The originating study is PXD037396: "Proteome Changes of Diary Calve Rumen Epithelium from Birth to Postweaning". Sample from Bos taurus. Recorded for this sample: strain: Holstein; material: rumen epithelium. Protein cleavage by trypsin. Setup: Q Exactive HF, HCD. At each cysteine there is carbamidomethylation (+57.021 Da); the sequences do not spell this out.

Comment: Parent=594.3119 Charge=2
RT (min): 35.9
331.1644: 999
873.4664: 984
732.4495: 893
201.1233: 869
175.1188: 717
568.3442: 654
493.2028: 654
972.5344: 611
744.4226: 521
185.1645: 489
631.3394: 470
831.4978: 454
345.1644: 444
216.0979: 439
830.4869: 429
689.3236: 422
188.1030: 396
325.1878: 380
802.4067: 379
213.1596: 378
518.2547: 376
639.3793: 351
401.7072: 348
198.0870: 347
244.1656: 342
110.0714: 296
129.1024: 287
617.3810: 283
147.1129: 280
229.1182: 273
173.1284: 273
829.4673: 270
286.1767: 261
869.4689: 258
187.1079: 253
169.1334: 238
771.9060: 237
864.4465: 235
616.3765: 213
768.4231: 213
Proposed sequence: NTVELLVEDR
Confidence: 90%
PTMs: none
Molecular formula: C50H86N14O19
Monoisotopic mass: 1186.6194 Da
Precursor mass error: -8.5 ppm
Explained intensity: 28%
Organism: Bos taurus
Stretches of unproven order: N1-T2, V7-D9
Assigned peaks: y1 = 175.1188; a2 = 188.1030; b2-H2O = 198.0870; b2 = 216.0979; y4 = 518.2547; y5 = 631.3394; y6 = 744.4226; y7 = 873.4664; y8 = 972.5344